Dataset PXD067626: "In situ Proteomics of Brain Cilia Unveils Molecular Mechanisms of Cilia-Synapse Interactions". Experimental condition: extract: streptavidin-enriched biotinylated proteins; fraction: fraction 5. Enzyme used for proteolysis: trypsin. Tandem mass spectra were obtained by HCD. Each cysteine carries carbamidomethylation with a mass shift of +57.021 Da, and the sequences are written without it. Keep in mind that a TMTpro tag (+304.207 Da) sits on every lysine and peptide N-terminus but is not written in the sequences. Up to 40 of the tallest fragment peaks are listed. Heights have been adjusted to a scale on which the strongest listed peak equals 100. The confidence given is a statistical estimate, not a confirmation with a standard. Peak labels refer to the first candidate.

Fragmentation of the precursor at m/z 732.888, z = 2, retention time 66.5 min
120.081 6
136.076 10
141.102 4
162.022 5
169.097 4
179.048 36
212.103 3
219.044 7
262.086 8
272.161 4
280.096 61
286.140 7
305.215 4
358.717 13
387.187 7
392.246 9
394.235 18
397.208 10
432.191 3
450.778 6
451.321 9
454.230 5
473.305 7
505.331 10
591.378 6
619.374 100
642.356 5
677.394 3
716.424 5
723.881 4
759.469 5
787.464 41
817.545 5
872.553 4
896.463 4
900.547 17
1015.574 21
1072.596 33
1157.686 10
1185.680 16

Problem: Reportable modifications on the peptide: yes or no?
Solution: No.

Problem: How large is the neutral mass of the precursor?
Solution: Taking the proton mass 1.00728 off the m/z and then multiplying by 2 gives 1463.761 Da.

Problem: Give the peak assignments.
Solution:
141.102	internal PA-CO
169.097	internal PA
179.048	y1
212.103	internal NP
262.086	y2-H2O
272.161	internal GLT
280.096	y2
286.140	internal LDG
305.215	cleaved tag
387.187	internal DGLT
392.246	b1
397.208	internal PALD
432.191	y4-H2O
454.230	internal PALDG
505.331	b2
591.378	a3
619.374	b3
716.424	b4
723.881	precursor-H2O(2+)
759.469	a5
787.464	b5
872.553	a6
900.547	b6
1015.574	b7
1072.596	b8
1157.686	a9
1185.680	b9

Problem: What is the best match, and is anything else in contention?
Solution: SLNPALDGLTC
Reliability: confident, 99%

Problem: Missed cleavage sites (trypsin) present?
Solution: It has none.

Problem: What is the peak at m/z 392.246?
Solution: m/z 392.246 is assigned as b1, that is, the first residue (S), charge 1+.

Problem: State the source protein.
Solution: WD repeat-containing protein 47 (Wdr47, Q8CGF6), residues 312 to 322.

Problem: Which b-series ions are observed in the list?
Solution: b1, b2, b3, b4, b5, b6, b7, b8 and b9.